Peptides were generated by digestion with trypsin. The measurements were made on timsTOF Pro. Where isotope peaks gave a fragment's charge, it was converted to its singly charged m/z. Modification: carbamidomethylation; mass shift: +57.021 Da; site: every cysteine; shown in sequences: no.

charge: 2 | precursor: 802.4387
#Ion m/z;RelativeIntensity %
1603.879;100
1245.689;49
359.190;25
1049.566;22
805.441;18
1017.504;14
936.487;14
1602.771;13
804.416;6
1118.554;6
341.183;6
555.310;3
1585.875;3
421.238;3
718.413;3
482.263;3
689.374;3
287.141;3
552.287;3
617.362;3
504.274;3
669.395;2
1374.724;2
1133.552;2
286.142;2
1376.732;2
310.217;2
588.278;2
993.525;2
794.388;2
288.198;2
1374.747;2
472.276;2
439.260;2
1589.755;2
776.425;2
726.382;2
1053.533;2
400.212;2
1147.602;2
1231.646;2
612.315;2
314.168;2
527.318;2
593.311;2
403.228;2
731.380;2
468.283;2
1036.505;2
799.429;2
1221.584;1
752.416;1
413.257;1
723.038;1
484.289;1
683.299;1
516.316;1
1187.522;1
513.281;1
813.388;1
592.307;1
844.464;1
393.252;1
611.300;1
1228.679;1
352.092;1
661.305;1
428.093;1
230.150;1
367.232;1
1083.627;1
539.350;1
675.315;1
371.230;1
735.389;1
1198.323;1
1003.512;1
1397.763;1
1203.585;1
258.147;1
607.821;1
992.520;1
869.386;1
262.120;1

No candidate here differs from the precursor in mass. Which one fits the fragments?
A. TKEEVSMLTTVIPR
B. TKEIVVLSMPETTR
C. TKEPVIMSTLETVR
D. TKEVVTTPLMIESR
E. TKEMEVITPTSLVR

Candidate C. b and y ions with a match: 4 for A, 5 for B, 13 for C, 5 for D and 4 for E.

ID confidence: firm, 99%
Labelled peaks: 230.15 (b2) | 341.18 (b3-H2O) | 359.19 (b3) | 403.23 (y7++) | 504.27 (y4) | 527.32 (a5) | 555.31 (b5) | 617.36 (y5) | 718.41 (y6) | 799.43 (b7) | 805.44 (y7) | 936.49 (y8) | 1049.57 (y9) | 1228.68 (y11-NH3) | 1245.69 (y11) | 1374.72 (y12) | 1603.88 (precursor)